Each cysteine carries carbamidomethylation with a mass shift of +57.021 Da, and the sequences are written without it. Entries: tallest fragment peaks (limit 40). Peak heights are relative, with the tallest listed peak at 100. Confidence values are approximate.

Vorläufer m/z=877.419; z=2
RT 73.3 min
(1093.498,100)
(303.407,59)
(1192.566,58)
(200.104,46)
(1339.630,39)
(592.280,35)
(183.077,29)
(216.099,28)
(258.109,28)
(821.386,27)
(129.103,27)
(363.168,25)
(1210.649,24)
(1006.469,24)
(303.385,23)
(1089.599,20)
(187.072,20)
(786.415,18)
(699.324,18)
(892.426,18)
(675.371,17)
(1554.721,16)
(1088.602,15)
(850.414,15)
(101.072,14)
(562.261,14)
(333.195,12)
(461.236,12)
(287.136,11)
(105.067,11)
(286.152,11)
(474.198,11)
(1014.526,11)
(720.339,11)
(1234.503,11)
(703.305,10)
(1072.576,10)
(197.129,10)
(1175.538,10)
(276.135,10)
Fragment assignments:
mz,ion
461.236,y4+
592.280,y5+ +M
720.339,y6+ +Q
821.386,y7+ +T
892.426,y8+ +A
1006.469,y9+ +N
1093.498,y10+ +S
1192.566,y11+ +V
1339.630,y12+ +F
1554.721,y14+ +SQ
200.104,b2+ +AQ
287.136,b3+ +S
562.261,b5+ +QF
129.103,y1-H2O+
703.305,y6-NH3+
1175.538,y11-NH3+
183.077,b2-NH3+
216.099,internal QS
276.135,internal QF
363.168,internal SQF
101.072,imm. Q
Shortlist:
* AQSQFVSNATQMNAEK (prob. 0.99)
Calculated mass: 1752.8101 Da; Matched intensity: 62%; Cleavages seen: 11 of 15; Order taken from the database: A1-Q2, N13-K16

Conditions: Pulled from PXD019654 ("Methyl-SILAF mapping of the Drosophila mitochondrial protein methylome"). The sample originates from Drosophila melanogaster. Protease for the digest: trypsin. Tandem mass spectra were obtained by HCD.